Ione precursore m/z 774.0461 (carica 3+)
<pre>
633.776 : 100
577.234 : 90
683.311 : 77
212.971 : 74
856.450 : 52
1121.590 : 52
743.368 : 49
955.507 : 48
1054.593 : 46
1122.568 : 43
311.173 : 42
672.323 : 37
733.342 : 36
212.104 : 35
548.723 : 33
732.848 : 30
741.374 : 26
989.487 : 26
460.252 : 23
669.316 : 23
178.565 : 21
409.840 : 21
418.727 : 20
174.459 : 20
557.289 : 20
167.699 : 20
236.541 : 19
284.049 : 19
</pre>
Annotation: nothing assigned
Best match: no reliable match

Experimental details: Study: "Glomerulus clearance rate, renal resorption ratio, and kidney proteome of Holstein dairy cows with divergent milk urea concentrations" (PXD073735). Derived from Bos taurus. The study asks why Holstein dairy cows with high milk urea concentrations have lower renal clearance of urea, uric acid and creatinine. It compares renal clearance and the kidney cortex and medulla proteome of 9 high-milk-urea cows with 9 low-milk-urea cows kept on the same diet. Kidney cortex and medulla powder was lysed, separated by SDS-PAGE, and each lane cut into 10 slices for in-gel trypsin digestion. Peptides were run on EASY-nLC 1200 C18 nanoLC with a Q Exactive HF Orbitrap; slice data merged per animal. Conditions of this sample: strain: German Holstein; material: kidney cortex and medulla; medium: total mixed ration, 15% crude protein. The digest was prepared with trypsin. The measurements were made on Q Exactive HF.